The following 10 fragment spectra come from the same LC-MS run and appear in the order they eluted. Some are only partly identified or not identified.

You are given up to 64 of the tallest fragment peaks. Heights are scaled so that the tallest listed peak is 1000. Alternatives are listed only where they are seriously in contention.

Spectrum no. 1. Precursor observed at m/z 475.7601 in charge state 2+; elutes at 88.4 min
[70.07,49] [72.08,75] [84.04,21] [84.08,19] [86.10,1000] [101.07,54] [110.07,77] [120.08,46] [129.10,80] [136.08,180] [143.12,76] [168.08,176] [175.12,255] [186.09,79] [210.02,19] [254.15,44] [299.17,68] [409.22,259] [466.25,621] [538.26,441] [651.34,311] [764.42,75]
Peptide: QGIIEAYR via the M+1 peak [99%]
Molecular formula: C42H68N12O13; Cleavages seen: 5 of 7; Taxon: Pseudomonas putida; Residues whose order the peaks leave open: Q1-G2, A6-Y7
Annotated peaks: 175.12 -> y1, 409.22 -> y3, 538.26 -> y4, 651.34 -> y5, 764.42 -> y6, 186.09 -> b2, 299.17 -> b3, 168.08 -> b2-18, 101.07 -> a1, 466.25 -> p-18^2, 84.04 -> immonium E-18, 86.10 -> immonium L/I, 136.08 -> immonium Y

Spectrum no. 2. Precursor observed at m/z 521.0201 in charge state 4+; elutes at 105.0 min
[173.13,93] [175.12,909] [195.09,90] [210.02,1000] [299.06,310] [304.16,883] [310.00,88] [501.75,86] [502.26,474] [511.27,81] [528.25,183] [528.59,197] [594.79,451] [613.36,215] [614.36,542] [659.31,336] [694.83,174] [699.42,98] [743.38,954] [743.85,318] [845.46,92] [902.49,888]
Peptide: LKQQPPAEWEQLGRDER via the M+1 peak [90%]
Molecular formula: C90H142N28O29; Cleavages seen: 7 of 16; Taxon: Pseudomonas putida; Residues whose order the peaks leave open: L1-Q4, E10-D15
Annotated peaks: 175.12 -> y1, 304.16 -> y2, 501.75 -> y8^2, 594.79 -> y9^2, 659.31 -> y10^2, 694.83 -> y11^2, 528.25 -> y13^3, 528.59 -> y13^3 13C

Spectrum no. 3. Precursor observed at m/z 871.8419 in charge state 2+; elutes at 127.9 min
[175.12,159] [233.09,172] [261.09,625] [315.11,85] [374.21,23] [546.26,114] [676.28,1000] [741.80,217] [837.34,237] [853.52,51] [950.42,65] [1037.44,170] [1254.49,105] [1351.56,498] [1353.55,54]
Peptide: MEMPGC[Carbamidomethyl]SLC[Carbamidomethyl]MGN[Deamidated]QAR [90%]; else MEMPGC[Carbamidomethyl]SLC[Carbamidomethyl]MGNQ[Deamidated]AR [5%]
Too few site-determining ions to place the modification firmly.
Molecular formula: C66H111N21O24S5; Precursor error: -1.3 ppm; Cleavages seen: 9 of 14; Taxon: Pseudomonas putida; Residues whose order the peaks leave open: M1-E2, G5-C6, C9-M10, G11-N12, Q13-A14
Annotated peaks (first sequence): 175.12 -> y1, 374.21 -> y3, 546.26 -> y5, 837.34 -> y7, 950.42 -> y8, 1037.44 -> y9, 1254.49 -> y11, 1351.56 -> y12, 676.28 -> y12^2, 741.80 -> y13^2, 261.09 -> b2, 233.09 -> a2, 315.11 -> int. PGC[Carbamidomethyl]

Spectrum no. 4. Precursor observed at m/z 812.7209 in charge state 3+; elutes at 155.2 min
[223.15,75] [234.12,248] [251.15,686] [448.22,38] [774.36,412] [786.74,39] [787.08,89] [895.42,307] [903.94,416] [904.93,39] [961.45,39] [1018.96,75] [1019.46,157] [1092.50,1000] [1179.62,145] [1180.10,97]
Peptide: IHFDDIRPEEWTPSYAGASSR via the M+2 peak [90%]
Molecular formula: C108H156N30O35; Cleavages seen: 6 of 20; Taxon: Pseudomonas putida; Residues whose order the peaks leave open: I6-T12, P13-R21
Annotated peaks: 895.42 -> y9, 448.22 -> y9^2, 903.94 -> y16^2, 961.45 -> y17^2, 1018.96 -> y18^2, 1092.50 -> y19^2, 774.36 -> y20^3, 251.15 -> b2, 223.15 -> a2, 1019.46 -> y18^2 13C

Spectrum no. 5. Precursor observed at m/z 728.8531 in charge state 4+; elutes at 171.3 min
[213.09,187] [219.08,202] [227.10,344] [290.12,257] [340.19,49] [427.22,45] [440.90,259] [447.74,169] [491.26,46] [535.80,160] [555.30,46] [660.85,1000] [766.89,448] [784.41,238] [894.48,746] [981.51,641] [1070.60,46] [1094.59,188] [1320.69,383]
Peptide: SM[Oxidation]AANPIVFAC[Carbamidomethyl]SNPDPEISPELAHATR via the M+1 peak [50%]; else SMAANP[Oxidation]IVFAC[Carbamidomethyl]SNPDPEISPELAHATR via the M+1 peak [5%]; else anything else [45%]
Too few site-determining ions to place the modification firmly.
Annotated peaks (first sequence): 555.30 -> y5, 894.48 -> y8, 447.74 -> y8^2, 981.51 -> y9, 491.26 -> y9^2, 1094.59 -> y10, 1320.69 -> y12, 660.85 -> y12^2, 440.90 -> y12^3, 766.89 -> y14^2, 213.09 -> int. PD, 219.08 -> int. M[Oxidation]A, 227.10 -> int. PE, 290.12 -> int. M[Oxidation]AA, 340.19 -> int. PEI, 427.22 -> int. PEIS

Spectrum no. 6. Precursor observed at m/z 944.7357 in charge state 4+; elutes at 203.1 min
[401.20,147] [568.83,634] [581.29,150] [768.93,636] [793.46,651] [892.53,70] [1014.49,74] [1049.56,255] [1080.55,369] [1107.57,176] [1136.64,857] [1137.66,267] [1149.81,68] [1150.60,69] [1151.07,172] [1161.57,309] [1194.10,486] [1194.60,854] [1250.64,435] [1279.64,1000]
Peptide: QREAQSLGSGFIISSDGYVLTNNHVVADADEIIVR via the M+2 peak [60%]; else anything else [40%]
Annotated peaks: 1049.56 -> y19^2, 1150.60 -> y21^2, 1194.10 -> y22^2, 1250.64 -> y23^2, 1014.49 -> b10, 1161.57 -> b11, 581.29 -> b11^2, 1279.64 -> b24-17^2, 1194.60 -> y22^2 13C

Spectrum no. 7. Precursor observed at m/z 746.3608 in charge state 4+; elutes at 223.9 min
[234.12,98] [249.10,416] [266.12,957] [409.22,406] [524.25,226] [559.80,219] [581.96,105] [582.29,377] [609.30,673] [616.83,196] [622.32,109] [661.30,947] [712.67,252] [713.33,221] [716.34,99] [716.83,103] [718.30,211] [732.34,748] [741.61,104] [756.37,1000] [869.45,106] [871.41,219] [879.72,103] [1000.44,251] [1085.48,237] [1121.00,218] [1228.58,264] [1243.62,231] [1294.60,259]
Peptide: HQFITLAGIHNMWHGMFNLAHDYAR via the M+2 peak [99%]
Molecular formula: C136H194N40O33S2; Cleavages seen: 14 of 24; Taxon: Pseudomonas putida; Residues whose order the peaks leave open: H1-Q2, F3-L6, G8-I9, M12-W13, M16-N18, Y23-R25
Annotated peaks: 409.22 -> y3, 524.25 -> y4, 661.30 -> y5, 732.34 -> y6, 1294.60 -> y11, 716.34 -> y12^2, 1000.44 -> y16^2, 1085.48 -> y18^2, 1121.00 -> y19^2, 266.12 -> b2, 559.80 -> b10^2, 616.83 -> b11^2, 581.96 -> b15^3, 712.67 -> b18^3, 249.10 -> b2-17, 741.61 -> p-17^4, 582.29 -> b15^3 13C

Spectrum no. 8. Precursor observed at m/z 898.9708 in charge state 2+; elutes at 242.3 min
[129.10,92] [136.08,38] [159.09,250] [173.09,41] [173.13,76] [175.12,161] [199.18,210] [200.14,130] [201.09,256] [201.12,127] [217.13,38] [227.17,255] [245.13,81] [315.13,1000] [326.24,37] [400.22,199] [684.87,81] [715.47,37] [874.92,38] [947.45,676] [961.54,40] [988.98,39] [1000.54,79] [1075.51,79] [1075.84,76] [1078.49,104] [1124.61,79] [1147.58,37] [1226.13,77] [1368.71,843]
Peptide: AENLPFYMDIGLTALK via the M+1 peak [45%]; else AENLPFYMDIGLTAIK via the M+1 peak [45%]
The I/L forms fit the peaks equally well.
Annotated peaks (first sequence): 715.47 -> y7, 961.54 -> y9, 1124.61 -> y10, 1368.71 -> y12, 684.87 -> y12^2, 201.09 -> b2, 315.13 -> b3, 129.10 -> y1-18, 173.09 -> a2, 217.13 -> int. PF-28, 245.13 -> int. PF, 136.08 -> immonium Y

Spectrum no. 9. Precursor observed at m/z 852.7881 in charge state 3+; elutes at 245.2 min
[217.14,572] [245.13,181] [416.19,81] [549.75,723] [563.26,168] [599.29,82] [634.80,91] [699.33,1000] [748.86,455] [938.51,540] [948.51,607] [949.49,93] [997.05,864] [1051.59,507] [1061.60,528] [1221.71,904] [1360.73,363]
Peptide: MLGNFPQAFSQIGIINTALNLHR via the M+1 peak [90%]
Molecular formula: C115H183N33O31S; Cleavages seen: 7 of 22; Taxon: Pseudomonas putida; Residues whose order the peaks leave open: M1-L2, G3-N4, Q7-I12, G13-I14, N16-R23
Annotated peaks: 938.51 -> y8, 1051.59 -> y9, 1221.71 -> y11, 948.51 -> y17^2, 997.05 -> y18^2, 245.13 -> b2, 416.19 -> b4, 563.26 -> b5, 217.14 -> a2

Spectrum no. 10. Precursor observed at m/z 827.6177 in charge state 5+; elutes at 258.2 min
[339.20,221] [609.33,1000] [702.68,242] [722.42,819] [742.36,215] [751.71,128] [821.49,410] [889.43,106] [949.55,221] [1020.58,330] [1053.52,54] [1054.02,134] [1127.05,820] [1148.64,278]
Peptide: FHDFKLSNELMHAIHDLGFPYC[Carbamidomethyl]TPIQAQVLGYTLR via the M+2 peak [55%]; else FHDFKLSNEVM[Oxidation]HAIHDLGFPYC[Carbamidomethyl]TPIQAQVLGYTLR [5%]; else anything else [40%]
Another sequence also explains some of the peaks.
Annotated peaks (first sequence): 609.33 -> y5, 722.42 -> y6, 821.49 -> y7, 949.55 -> y8, 1020.58 -> y9, 1148.64 -> y10, 1053.52 -> b18^2, 702.68 -> b18^3, 1127.05 -> b19^2, 751.71 -> b19^3, 339.20 -> int. PIQ, 1054.02 -> b18^2 13C

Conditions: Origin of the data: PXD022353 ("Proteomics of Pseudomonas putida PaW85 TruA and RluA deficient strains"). Sample species: Pseudomonas putida KT2440. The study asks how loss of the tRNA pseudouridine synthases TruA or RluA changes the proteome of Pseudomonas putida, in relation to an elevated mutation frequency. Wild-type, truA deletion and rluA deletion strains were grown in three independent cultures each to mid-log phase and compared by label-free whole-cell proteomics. The sample: strain: PaW85 (KT2440 isogenic); material: whole cells; genotype: wild type; medium: M9 glucose + casamino acids; time: mid-log phase. Protease for the digest: trypsin. Acquisition was done on LTQ Orbitrap XL.